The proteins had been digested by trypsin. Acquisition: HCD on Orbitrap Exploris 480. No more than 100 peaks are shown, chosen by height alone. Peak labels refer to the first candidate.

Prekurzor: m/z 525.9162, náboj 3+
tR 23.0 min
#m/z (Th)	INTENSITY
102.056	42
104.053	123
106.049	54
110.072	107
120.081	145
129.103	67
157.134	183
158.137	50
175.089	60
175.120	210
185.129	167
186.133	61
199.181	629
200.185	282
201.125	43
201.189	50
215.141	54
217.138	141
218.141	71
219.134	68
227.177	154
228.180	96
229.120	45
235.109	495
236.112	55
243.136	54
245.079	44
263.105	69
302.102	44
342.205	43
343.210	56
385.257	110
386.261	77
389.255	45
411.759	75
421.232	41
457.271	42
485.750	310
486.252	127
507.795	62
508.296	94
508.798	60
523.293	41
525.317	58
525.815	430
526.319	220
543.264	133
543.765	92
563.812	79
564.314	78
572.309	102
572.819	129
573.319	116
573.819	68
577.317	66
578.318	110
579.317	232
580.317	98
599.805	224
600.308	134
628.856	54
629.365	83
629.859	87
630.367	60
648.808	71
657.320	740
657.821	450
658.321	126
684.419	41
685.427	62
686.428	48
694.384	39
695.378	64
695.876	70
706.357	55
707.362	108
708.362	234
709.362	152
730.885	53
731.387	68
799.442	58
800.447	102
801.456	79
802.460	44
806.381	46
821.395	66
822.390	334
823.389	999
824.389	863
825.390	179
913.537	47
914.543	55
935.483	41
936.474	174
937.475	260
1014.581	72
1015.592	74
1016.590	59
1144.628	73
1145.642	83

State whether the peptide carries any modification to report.
No modifications to list.

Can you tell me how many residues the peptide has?
12 amino acid residues.

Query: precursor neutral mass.
1574.727 Da. Working: subtract the proton mass 1.00728 from the m/z, then multiply by 3.

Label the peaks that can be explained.
175.120 = y1, 421.232 = y6^2, 485.750 = y7^2, 543.264 = y8^2, 599.805 = y9^2, 657.320 = y10^2, 263.105 = b2, 648.808 = y10-NH3^2, 235.109 = a2, 102.056 = Imm-E, 104.053 = Imm-M, 110.072 = Imm-H, 120.081 = Imm-F, 236.112 = a2 13C, 486.252 = y7^2 13C, 543.765 = y8^2 13C, 600.308 = y9^2 13C, 657.821 = y10^2 13C, 658.321 = y10^2 13C2

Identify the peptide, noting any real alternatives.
{"DFDLDEREMLHR": "almost certain"}